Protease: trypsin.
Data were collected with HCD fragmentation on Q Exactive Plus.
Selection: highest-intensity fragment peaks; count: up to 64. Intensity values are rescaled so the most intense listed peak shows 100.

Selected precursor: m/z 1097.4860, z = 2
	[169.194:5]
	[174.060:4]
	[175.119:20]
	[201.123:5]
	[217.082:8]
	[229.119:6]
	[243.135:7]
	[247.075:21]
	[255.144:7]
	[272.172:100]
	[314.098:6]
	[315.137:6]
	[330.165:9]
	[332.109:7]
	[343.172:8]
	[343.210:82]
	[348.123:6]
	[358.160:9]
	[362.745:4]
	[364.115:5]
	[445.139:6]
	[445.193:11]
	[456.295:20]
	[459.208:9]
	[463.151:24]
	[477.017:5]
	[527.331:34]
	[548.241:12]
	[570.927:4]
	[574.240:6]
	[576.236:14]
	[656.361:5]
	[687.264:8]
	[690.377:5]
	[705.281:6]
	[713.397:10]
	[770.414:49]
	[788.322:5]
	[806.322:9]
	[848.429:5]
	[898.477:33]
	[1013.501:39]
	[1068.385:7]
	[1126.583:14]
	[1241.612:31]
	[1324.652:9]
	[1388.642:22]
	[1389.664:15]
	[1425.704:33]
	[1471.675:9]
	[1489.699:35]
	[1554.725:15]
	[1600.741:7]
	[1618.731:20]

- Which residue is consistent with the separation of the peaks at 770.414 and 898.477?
  They sit 128.063 apart, and that matches glutamine (Q) (residue mass 128.059).

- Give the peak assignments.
  175.119 y1 +R, 272.172 y2 +P, 343.210 y3 +A, 456.295 y4 +L, 527.331 y5 +A, 713.397 y7 +GE, 770.414 y8 +G, 898.477 y9 +Q, 1013.501 y10 +D, 1126.583 y11 +L, 1241.612 y12 +D, 1388.642 y13 +M[+15.9949], 1489.699 y14 +T, 1618.731 y15 +E, 247.075 b2 +MD, 348.123 b3 +T, 463.151 b4 +D, 576.236 b5 +L, 705.281 b6 +E, 806.322 b7 +T, 1068.385 b9 +M[+15.9949]D, 255.144 y2-NH3, 1324.652 y13-CH4SO, 1425.704 y14-CH4SO, 1471.675 y14-H2O, 1600.741 y15-H2O, 445.139 b4-H2O, 687.264 b6-H2O, 788.322 b7-H2O, 548.241 a5, 201.123 internal-DL-CO, 217.082 internal-DT, 229.119 internal-DL, 243.135 internal-LE, 314.098 internal-DTD-H2O, 330.165 internal-TDL, 332.109 internal-DTD, 358.160 internal-DLE, 364.115 internal-TM[+15.9949]D, 445.193 internal-DTDL, 459.208 internal-TDLE

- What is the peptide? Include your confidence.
  MDTDLETM[+15.9949]DLDQGGEALAPR, confident

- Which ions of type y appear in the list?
  y1, y2, y3, y4, y5, y7, y8, y9, y10, y11, y12, y13, y14 and y15.

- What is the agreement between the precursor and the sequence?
  Calculated m/z 1097.4856 implies an error of +0.4 ppm.

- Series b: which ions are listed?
  b2, b3, b4, b5, b6, b7 and b9.

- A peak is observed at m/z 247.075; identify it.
  Peak m/z 247.075 -> b2: the first 2 residues (MD), charge 1+.